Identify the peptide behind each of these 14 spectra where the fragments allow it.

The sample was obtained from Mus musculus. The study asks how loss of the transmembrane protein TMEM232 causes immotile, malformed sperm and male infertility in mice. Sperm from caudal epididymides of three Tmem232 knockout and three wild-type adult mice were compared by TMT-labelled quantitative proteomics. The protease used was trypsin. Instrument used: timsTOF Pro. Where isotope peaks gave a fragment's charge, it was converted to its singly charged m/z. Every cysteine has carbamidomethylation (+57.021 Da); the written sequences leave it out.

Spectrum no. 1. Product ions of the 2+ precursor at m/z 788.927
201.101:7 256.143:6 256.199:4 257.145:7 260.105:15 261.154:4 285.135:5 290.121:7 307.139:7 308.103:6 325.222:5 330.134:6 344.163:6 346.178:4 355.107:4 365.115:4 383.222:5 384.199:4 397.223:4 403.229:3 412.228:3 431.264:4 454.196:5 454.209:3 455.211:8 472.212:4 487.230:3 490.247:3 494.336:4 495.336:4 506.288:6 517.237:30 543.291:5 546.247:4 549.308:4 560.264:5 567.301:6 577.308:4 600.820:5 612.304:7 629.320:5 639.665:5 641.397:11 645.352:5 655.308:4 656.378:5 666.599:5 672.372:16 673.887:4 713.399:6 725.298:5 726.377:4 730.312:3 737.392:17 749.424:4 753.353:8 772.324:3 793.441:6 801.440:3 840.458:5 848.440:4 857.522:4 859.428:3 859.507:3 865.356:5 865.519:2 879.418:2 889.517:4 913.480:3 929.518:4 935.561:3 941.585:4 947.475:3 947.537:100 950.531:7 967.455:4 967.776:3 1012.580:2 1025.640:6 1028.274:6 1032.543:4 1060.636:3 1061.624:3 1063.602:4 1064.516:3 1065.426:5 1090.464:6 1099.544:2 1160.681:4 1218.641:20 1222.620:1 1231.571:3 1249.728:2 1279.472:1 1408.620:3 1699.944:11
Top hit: no confident match

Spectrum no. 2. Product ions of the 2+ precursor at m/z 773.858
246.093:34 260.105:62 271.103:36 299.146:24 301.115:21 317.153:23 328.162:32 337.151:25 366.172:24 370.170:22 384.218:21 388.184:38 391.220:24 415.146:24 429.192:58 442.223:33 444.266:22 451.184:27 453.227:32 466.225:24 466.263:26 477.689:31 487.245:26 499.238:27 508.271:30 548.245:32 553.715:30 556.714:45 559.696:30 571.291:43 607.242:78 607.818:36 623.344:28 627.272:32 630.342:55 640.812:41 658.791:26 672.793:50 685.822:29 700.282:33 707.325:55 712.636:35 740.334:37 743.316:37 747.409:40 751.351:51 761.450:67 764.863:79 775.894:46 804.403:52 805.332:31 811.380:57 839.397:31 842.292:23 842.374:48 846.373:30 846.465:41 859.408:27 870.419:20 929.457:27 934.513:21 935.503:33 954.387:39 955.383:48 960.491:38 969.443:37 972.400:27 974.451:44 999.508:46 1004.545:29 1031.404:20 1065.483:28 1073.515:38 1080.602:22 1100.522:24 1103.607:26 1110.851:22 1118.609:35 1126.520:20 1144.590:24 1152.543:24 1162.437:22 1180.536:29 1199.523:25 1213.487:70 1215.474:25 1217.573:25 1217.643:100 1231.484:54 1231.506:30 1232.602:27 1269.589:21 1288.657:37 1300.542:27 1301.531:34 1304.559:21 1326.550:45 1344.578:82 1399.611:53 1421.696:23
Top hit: unidentified

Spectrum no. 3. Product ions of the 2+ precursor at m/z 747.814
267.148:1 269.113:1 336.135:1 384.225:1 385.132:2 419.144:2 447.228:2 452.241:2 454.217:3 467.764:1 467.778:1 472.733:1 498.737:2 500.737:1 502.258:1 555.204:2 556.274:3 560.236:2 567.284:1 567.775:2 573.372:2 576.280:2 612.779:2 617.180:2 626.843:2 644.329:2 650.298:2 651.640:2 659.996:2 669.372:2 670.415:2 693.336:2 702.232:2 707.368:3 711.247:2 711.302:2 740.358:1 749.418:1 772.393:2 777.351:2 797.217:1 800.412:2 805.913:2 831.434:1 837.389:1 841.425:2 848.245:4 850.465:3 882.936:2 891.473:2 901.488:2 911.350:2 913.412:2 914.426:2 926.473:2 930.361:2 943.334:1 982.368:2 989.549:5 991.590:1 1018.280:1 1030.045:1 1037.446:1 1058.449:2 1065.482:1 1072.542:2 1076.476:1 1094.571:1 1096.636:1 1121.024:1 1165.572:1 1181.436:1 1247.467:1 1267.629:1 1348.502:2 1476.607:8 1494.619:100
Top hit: unassigned

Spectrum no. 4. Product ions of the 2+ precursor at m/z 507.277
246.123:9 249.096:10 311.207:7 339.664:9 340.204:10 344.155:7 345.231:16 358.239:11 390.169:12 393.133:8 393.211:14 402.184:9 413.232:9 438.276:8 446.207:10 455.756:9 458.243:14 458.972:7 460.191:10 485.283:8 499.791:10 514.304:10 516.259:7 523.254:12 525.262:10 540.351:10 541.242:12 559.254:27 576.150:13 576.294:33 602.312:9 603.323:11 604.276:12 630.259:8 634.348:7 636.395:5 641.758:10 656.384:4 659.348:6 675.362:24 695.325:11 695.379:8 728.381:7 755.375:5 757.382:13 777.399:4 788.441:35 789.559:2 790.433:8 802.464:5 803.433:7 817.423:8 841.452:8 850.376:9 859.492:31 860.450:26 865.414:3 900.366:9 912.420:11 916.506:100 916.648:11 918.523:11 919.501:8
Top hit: no reliable match

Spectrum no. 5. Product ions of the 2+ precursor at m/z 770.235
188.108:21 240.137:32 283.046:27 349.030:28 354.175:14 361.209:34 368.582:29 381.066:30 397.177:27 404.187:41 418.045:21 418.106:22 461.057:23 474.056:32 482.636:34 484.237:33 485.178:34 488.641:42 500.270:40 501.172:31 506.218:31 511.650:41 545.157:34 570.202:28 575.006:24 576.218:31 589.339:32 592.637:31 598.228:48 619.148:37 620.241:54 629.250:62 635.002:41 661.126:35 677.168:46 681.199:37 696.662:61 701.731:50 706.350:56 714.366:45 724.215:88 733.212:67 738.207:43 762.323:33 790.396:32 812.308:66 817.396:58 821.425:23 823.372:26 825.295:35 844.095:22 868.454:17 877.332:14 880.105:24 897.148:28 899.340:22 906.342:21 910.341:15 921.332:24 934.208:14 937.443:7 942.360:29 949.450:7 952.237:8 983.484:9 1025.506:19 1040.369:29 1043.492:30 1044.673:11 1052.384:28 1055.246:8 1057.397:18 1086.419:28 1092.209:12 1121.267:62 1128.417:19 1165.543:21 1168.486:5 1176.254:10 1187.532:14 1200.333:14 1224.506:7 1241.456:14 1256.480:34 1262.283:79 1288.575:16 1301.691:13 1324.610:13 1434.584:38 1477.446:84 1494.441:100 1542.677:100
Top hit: no confident match

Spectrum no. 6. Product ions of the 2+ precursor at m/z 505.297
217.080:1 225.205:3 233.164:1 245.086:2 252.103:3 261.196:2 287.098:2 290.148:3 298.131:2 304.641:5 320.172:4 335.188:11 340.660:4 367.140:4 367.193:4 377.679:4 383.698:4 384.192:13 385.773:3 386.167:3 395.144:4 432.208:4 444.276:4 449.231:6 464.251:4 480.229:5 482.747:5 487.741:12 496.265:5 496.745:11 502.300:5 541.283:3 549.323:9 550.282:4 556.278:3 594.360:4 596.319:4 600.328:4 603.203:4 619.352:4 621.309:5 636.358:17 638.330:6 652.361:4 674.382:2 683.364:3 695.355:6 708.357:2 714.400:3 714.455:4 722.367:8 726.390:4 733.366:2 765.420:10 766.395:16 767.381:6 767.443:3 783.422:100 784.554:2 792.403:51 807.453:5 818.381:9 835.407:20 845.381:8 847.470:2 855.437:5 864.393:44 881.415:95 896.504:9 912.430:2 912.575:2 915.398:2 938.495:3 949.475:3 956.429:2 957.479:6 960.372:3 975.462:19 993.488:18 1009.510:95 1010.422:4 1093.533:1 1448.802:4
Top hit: LIFSTITSK
Estimated confidence: fairly confident, 85%
Close rivals: n/a
Calculated monoisotopic mass: 1008.5855 Da
Protein: 26S proteasome regulatory subunit 6B (Psmc4, P54775)
Location: 343-351
Taxon: Mus musculus
Annotation:
ion	m/z
y3	335.188
y7-NH3^2	383.698
y5	549.323
y6	636.358
y7-NH3	766.395
y7	783.422
y8	896.504

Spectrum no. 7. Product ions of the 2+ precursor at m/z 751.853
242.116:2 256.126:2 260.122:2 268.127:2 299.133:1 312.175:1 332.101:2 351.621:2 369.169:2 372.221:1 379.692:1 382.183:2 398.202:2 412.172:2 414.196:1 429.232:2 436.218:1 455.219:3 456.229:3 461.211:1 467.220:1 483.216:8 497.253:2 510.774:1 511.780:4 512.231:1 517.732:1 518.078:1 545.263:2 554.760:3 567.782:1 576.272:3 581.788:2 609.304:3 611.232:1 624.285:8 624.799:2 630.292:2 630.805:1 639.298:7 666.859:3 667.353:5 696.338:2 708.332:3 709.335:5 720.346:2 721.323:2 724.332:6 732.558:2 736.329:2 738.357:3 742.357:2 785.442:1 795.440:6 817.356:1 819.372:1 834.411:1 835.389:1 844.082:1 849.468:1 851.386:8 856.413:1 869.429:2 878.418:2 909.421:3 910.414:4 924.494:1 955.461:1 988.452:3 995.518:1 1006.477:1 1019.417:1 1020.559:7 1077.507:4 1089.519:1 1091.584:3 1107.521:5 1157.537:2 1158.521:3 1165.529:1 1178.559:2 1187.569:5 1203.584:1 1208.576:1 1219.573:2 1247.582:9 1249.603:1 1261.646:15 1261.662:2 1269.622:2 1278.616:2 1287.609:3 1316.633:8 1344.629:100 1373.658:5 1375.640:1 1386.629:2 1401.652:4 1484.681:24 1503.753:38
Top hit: no peptide assigned

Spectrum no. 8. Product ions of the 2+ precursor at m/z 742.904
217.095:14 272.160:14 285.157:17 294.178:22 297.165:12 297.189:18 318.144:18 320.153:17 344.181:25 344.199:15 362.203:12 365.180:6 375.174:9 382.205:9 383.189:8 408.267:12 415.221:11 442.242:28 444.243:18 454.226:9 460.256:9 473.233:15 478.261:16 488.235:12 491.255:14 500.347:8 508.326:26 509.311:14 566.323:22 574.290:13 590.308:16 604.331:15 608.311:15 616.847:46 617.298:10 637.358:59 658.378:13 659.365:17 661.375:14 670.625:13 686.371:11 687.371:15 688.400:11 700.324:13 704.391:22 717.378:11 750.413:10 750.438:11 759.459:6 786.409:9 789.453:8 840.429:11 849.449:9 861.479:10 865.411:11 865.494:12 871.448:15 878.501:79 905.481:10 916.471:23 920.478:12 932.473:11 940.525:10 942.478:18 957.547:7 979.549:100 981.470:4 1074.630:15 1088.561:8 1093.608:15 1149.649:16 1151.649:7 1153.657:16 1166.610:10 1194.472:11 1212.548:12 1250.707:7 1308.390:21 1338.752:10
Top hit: no confident match

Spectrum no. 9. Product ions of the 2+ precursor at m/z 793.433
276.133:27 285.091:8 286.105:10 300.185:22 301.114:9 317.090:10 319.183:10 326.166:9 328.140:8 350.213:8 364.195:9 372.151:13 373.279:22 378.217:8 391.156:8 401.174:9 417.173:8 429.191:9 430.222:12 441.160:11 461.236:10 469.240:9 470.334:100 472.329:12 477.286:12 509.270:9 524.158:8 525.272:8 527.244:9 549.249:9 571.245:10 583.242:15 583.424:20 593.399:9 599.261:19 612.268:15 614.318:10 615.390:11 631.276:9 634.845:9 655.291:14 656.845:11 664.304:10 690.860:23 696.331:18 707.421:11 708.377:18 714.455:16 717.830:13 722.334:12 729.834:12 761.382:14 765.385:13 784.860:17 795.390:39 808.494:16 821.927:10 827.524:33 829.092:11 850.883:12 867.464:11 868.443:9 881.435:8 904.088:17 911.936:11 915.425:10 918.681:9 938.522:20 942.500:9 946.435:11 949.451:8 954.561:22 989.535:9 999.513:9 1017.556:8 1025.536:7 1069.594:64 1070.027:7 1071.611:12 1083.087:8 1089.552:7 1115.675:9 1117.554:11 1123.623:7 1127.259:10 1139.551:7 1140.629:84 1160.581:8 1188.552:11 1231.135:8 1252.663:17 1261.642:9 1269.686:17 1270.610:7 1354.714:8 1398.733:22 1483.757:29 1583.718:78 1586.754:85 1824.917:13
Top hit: no confident match

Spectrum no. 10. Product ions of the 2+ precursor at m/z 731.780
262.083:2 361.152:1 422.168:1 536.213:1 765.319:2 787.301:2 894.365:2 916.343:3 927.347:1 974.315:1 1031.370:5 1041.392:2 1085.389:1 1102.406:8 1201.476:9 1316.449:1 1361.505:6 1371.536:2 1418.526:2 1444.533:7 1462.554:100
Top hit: unassigned

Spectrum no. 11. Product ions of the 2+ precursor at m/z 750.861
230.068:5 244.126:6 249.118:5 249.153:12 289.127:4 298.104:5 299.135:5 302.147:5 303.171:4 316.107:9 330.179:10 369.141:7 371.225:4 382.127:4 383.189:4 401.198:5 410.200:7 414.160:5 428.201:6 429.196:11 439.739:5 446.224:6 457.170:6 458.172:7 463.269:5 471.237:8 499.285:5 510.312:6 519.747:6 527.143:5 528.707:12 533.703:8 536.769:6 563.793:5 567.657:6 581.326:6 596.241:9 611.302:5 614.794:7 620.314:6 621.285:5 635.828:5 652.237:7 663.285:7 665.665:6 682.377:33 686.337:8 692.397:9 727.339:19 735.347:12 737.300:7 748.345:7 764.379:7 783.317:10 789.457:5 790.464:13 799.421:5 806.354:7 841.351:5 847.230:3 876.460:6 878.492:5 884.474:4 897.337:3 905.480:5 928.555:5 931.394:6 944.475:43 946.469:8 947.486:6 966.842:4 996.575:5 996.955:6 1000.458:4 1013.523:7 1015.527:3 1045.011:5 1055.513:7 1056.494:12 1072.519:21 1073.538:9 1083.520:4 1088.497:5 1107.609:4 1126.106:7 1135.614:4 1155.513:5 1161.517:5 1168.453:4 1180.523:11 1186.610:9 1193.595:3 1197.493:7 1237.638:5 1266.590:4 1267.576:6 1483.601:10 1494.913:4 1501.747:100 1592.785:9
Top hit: no confident match

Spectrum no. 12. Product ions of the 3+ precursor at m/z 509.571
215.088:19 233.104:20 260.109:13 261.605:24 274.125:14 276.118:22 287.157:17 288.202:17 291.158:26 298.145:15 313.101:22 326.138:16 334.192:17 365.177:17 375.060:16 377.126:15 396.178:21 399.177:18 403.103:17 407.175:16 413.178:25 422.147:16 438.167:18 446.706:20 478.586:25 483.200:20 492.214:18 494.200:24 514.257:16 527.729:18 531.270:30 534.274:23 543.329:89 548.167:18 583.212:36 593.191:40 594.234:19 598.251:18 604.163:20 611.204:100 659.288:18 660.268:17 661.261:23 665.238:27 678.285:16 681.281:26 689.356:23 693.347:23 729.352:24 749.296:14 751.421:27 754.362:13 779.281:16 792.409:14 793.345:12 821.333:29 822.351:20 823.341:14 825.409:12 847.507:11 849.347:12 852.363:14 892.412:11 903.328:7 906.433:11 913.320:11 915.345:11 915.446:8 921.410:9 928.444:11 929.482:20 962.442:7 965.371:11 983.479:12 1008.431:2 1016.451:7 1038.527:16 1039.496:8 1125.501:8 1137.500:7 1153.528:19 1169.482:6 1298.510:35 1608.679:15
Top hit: not identified

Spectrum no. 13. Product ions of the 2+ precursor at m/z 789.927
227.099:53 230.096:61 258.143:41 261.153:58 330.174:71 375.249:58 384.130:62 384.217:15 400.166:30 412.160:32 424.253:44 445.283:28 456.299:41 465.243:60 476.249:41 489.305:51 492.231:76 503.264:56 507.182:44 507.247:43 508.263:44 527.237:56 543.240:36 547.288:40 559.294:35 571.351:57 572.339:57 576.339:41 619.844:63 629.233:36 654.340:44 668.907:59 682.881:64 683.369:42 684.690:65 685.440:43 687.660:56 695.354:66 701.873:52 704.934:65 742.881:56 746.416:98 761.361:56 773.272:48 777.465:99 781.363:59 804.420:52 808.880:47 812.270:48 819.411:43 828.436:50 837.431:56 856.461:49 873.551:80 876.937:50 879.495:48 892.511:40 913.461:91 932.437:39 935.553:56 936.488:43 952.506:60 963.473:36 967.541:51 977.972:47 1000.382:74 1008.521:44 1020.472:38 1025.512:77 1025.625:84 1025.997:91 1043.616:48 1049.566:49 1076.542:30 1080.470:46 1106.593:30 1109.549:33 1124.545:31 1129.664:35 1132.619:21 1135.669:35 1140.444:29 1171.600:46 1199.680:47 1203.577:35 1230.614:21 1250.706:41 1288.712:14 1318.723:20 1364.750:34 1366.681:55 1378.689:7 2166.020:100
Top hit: none found

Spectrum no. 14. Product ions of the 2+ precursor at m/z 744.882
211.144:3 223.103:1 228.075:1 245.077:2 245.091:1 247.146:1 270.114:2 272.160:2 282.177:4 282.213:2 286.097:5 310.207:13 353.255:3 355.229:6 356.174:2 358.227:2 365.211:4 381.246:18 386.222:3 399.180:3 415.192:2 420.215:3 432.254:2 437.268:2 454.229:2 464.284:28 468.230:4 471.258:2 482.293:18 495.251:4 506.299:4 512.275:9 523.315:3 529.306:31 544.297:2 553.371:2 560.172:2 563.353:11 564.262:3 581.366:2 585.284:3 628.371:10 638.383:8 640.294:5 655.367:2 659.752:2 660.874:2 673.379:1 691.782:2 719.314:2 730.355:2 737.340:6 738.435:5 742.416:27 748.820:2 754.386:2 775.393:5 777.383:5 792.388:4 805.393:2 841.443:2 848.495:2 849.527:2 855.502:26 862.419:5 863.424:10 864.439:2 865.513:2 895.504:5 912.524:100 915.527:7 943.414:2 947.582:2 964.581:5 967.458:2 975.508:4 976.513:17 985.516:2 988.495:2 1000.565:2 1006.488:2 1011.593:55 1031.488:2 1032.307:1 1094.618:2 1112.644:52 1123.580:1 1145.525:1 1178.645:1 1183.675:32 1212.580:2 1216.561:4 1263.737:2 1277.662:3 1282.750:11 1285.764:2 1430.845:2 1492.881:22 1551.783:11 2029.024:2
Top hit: unidentified